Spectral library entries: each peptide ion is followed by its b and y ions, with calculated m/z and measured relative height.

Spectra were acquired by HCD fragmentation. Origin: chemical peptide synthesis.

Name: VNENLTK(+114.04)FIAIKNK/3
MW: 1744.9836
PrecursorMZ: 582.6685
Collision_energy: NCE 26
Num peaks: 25
147.113 3 y1
214.119 25 b2
261.156 9 y2
287.190 2 y5^2
343.161 6 b3
343.732 2 y6^2
389.251 14 y3
417.266 4 y7^2
457.204 1 b4
502.335 9 y4
530.775 2 b8^2
538.335 6 y8^2
570.288 5 b5
573.372 30 y5
588.859 16 y9^2
645.401 13 y10^2
671.336 2 b6
686.456 14 y6
702.422 36 y11^2
766.943 90 y12^2
823.965 100 y13^2
833.524 12 y7
1060.542 4 b8
1075.662 2 y8
1176.710 3 y9

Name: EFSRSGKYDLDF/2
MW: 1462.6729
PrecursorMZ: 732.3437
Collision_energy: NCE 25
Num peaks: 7
281.113 8 y2
535.749 17 b9^2
592.291 25 b10^2
649.804 100 b11^2
792.400 17 b7
955.463 8 b8
1070.490 17 b9

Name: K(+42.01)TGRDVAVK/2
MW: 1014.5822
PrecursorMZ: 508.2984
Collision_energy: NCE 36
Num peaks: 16
147.113 69 y1
246.181 23 y2
272.160 5 b2
300.659 10 b5^2
317.218 11 y3
329.182 2 b3
350.193 17 b6^2
385.711 14 b7^2
416.287 6 y4
485.283 2 b4
600.310 26 b5
699.378 21 b6
744.436 7 y7
770.416 100 b7
845.484 11 y8
869.484 37 b8

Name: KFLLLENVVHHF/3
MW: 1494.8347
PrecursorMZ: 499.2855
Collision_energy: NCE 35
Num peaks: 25
166.086 26 y1
220.606 5 y3^2
270.140 14 y4^2
276.171 6 b2
303.145 100 y2
319.674 8 y5^2
372.736 2 b6^2
376.696 6 y6^2
389.255 15 b3
440.204 44 y3
441.217 12 y7^2
497.759 5 y8^2
502.339 37 b4
539.273 33 y4
554.301 4 y9^2
610.843 3 y10^2
615.423 22 b5
638.341 9 y5
684.377 2 y11^2
744.465 10 b6
752.384 13 y6
858.508 10 b7
881.426 7 y7
957.577 2 b8
994.510 3 y8

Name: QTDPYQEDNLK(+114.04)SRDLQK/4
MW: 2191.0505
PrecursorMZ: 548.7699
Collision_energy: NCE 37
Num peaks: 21
147.113 93 y1
230.114 37 b2
275.171 23 y2
345.140 66 b3
373.711 19 y6^2
388.255 48 y3
442.193 79 b4
494.780 42 y7^2
503.282 20 y4
551.322 44 y8^2
605.257 43 b5
608.344 49 y9^2
659.383 27 y5
665.857 64 y10^2
730.379 86 y11^2
733.315 11 b6
746.416 100 y6
794.408 32 y12^2
875.940 17 y13^2
988.553 69 y7
1101.637 13 y8

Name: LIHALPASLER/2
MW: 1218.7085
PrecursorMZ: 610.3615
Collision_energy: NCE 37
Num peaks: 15
175.119 16 y1
227.175 1 b2
336.687 2 y6^2
364.234 36 b3
417.246 1 y3
435.271 23 b4
497.277 26 y9^2
504.278 2 y4
548.355 4 b5
553.819 1 y10^2
575.315 3 y5
672.367 100 y6
785.452 51 y7
856.489 65 y8
993.548 18 y9

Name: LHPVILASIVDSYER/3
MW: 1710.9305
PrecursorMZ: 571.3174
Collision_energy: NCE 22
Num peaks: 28
175.119 3 y1
251.150 13 b2
304.162 4 y2
337.223 6 b6^2
372.742 9 b7^2
384.680 17 y6^2
416.258 20 b8^2
441.222 6 y7^2
467.225 23 y3
472.800 13 b9^2
484.738 6 y8^2
522.334 16 b10^2
554.257 41 y4
560.355 8 b5
579.848 12 b11^2
623.364 10 b12^2
669.284 87 y5
673.440 14 b6
731.401 6 y13^2
744.477 17 b7
768.352 100 y6
799.930 5 y14^2
831.509 37 b8
881.436 12 y7
944.593 13 b9
968.468 11 y8
1039.505 3 y9
1043.661 4 b10

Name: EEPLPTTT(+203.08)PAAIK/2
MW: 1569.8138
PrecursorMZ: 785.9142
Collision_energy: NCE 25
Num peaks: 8
259.092 30 b2
356.145 29 b3
469.229 28 b4
499.324 15 y5
551.803 31 y9^2
656.872 41 y11^2
1102.599 100 y9
1312.736 10 y11

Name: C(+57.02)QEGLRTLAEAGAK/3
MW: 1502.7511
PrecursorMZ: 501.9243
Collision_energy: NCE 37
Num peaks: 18
147.113 100 y1
218.150 38 y2
275.171 50 y3
289.096 28 b2
346.208 70 y4
418.139 9 b3
423.200 3 b7^2
458.764 11 y9^2
475.251 23 y5
515.306 5 y10^2
543.817 74 y11^2
546.288 41 y6
579.782 4 b10^2
608.338 75 y12^2
659.372 9 y7
672.367 25 y13^2
760.420 15 y8
916.521 15 y9

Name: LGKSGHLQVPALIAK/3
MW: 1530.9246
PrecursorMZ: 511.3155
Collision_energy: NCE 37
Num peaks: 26
147.113 57 y1
171.113 11 b2
218.150 62 y2
290.664 14 b6^2
306.708 19 y6^2
331.234 26 y3
386.240 4 b4
411.235 37 b8^2
444.318 15 y4
460.769 16 b9^2
509.296 14 b10^2
515.355 11 y5
544.814 42 b11^2
580.320 56 b6
601.356 14 b12^2
612.408 100 y6
617.369 6 y12^2
693.404 26 b7
709.928 18 y14^2
711.476 23 y7
821.463 13 b8
839.535 13 y8
920.531 17 b9
952.619 10 y9
1088.621 27 b11
1201.705 13 b12

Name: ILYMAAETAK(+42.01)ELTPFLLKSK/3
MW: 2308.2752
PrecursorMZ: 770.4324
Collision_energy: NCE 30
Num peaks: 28
147.113 3 y1
227.175 72 b2
234.145 12 y2
362.240 16 y3
390.239 24 b3
416.768 6 y7^2
475.324 12 y4
588.408 5 y5
592.316 1 b5
673.408 7 y11^2
708.927 5 y12^2
735.476 1 y6
759.451 13 y13^2
823.972 13 y14^2
832.529 53 y7
859.490 33 y15^2
895.009 61 y16^2
933.577 27 y8
960.529 50 y17^2
964.481 1 b9
1042.061 100 y18^2
1046.661 22 y9
1098.603 17 y19^2
1175.703 27 y10
1345.809 16 y11
1416.846 11 y12
1517.894 9 y13
1646.936 3 y14